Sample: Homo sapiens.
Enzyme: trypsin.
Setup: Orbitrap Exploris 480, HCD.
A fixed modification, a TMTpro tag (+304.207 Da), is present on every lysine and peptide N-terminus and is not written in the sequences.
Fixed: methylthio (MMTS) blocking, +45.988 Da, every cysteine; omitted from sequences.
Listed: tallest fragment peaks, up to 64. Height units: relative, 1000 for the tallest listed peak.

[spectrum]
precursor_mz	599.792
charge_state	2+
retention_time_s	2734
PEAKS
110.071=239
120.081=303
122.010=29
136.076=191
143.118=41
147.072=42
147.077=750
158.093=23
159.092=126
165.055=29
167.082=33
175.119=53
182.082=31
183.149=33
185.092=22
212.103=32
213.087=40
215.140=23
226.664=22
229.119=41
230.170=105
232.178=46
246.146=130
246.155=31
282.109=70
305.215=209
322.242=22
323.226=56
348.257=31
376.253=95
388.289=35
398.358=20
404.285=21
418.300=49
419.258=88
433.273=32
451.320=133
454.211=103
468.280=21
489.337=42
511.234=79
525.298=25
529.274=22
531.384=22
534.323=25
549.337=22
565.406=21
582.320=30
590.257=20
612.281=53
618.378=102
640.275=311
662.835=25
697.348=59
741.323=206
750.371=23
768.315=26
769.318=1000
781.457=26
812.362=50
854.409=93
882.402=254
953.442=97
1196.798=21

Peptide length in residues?
The peptide has 8 residues.

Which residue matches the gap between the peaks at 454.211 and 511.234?
The interval measures 57.023 and matches glycine (G), residue mass 57.021.

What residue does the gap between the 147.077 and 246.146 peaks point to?
A residue mass of 99.068, that of valine (V), matches the observed gap of 99.069.

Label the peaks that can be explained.
y1 (147.077), y2-NH3 (229.119), y2 (246.146), intact tag (305.215), b1 (454.211), b2 (511.234), a3 (612.281), b3 (640.275), a4 (741.323), b4 (769.318), a5 (854.409), b5 (882.402), b6 (953.442)

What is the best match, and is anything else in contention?
CGEEIAVQ (confidence 99%)

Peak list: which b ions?
b1, b2, b3, b4, b5 and b6.

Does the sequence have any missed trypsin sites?
There are none.

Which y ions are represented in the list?
y1 and y2.